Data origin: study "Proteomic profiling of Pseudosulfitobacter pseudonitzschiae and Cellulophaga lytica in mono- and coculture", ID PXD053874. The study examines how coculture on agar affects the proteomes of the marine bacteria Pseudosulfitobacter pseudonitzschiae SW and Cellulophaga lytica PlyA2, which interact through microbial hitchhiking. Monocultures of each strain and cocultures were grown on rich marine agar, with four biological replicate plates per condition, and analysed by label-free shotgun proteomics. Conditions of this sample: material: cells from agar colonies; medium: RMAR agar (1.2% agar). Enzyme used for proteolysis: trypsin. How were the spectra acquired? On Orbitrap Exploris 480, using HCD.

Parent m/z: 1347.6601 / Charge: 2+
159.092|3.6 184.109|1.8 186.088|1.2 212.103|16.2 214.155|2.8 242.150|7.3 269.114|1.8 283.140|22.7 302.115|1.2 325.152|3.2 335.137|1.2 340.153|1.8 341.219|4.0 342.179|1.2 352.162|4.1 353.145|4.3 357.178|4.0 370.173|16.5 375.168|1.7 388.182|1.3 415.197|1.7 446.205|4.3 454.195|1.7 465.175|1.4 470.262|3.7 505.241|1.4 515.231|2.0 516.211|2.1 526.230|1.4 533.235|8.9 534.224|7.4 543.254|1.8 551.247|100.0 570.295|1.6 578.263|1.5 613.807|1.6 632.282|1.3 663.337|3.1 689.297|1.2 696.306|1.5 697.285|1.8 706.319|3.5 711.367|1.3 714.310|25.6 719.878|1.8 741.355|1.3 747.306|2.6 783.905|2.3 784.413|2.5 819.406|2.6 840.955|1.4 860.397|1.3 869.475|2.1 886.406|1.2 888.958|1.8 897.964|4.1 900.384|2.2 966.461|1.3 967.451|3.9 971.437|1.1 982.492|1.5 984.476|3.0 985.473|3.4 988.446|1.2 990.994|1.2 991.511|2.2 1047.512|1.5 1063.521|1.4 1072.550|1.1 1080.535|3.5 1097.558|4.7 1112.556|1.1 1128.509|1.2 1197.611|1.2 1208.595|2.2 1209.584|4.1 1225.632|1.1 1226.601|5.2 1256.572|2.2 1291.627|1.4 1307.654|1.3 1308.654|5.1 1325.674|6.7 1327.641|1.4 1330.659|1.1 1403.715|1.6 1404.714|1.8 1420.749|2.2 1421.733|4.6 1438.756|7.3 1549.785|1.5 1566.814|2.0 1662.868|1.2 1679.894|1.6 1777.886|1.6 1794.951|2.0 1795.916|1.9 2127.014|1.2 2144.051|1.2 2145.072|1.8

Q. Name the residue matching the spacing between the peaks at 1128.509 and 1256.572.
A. The spacing of 128.063 matches glutamine (Q), whose residue mass is 128.059.

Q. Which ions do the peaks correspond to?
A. {"y5": 551.25, "y6": 714.31, "PNA internal": 283.14, "PNAS internal": 370.17, "PN internal": 212.10, "y5-H2O": 533.24, "y5-NH3": 534.22, "b13": 1438.76, "b2": 242.15, "b12": 1325.67, "b11": 1226.60, "b12-NH3": 1308.65, "b10": 1097.56, "b13-NH3": 1421.73, "YPNA internal": 446.21, "b11-NH3": 1209.58, "b16²⁺": 897.96, "b3": 341.22, "QLD internal": 357.18, "b9-NH3": 967.45, "EVIQ internal": 470.26, "immonium W": 159.09, "b10-NH3": 1080.54, "b9 iso1": 985.47, "b12²⁺": 663.34, "b9": 984.48, "a2": 214.16, "b14²⁺ iso1": 784.41, "b14²⁺": 783.91, "b11-H2O": 1208.60, "y7": 900.38, "y10": 1256.57, "b13-H2O": 1420.75, "b16": 1794.95, "b14": 1566.81, "PN-CO internal": 184.11, "y2": 269.11, "QLDW internal": 543.25, "y3": 340.15, "b16-H2O²⁺": 888.96, "y6-NH3": 697.29, "b13²⁺": 719.88, "b18 iso1": 2145.07, "y4": 454.20, "YPN internal": 375.17, "LDW internal": 415.20, "b16-NH3": 1777.89, "b15": 1679.89, "b11²⁺": 613.81, "b5": 570.30, "y6-H2O": 696.31, "b17-NH3²⁺": 982.49, "b14-NH3": 1549.79, "LDWY internal": 578.26, "DWY internal": 465.18, "b18-H2O²⁺": 1063.52, "b12-H2O": 1307.65, "b13-NH3²⁺": 711.37, "b9-H2O": 966.46, "b7": 741.36, "NA internal": 186.09, "b18": 2144.05, "DW internal": 302.12, "y9": 1128.51, "b15-NH3": 1662.87, "b18-NH3": 2127.01, "b17²⁺": 990.99, "b18²⁺": 1072.55, "b19-NH3²⁺": 1112.56}

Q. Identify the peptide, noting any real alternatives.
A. QLVNDGNKDIEVIQLDWYPNASY (prob. 0.99)

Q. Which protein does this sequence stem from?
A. Putative metal-dependent hydrolase (Celly_2704, F0RAF8, Cellulophaga lytica), residues 240 to 262.